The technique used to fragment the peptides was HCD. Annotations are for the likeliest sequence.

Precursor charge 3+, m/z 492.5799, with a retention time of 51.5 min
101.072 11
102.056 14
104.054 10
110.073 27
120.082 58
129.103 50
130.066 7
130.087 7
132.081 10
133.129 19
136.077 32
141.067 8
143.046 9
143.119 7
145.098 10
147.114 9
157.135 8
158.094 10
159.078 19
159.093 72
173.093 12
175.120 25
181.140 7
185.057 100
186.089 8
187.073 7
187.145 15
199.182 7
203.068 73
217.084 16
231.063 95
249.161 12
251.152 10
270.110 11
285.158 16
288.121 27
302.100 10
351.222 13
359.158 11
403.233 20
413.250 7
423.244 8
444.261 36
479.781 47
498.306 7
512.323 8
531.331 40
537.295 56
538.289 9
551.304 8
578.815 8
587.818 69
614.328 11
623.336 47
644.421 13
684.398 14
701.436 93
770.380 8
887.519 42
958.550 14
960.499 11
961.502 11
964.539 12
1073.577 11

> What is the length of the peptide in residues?
Number of residues: 13.

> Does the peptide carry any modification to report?
Nope.

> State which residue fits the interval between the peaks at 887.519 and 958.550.
It works out to 71.031, which fits alanine (A) (residue mass 71.037).

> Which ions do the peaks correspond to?
immonium E at 102.056, internal AT-CO at 145.098, y1-NH3 at 158.094, internal DA-CO at 159.078, immonium W at 159.093, internal AT at 173.093, y1 at 175.120, internal DA at 187.073, a2 at 203.068, internal TD at 217.084, b2 at 231.063, internal DAT-H2O at 270.110, internal DAT at 288.121, b3 at 302.100, y6²⁺ at 351.222, internal ATDA at 359.158, y3 at 403.233, y7²⁺ at 444.261, y8²⁺ at 479.781, y4 at 531.331, y9²⁺ at 537.295, y10-H2O²⁺ at 578.815, y10²⁺ at 587.818, y11-H2O²⁺ at 614.328, y11²⁺ at 623.336, y5 at 644.421, y6 at 701.436, y7 at 887.519, y8 at 958.550, y9 at 1073.577

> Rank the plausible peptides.
1. DDATDAWGIKVER - near certain

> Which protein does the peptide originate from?
Stomatin (STOM, P27105), residues 179 to 191.

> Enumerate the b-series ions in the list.
b2 and b3.

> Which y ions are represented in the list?
y1, y3, y4, y5, y6, y7, y8, y9, y10 and y11.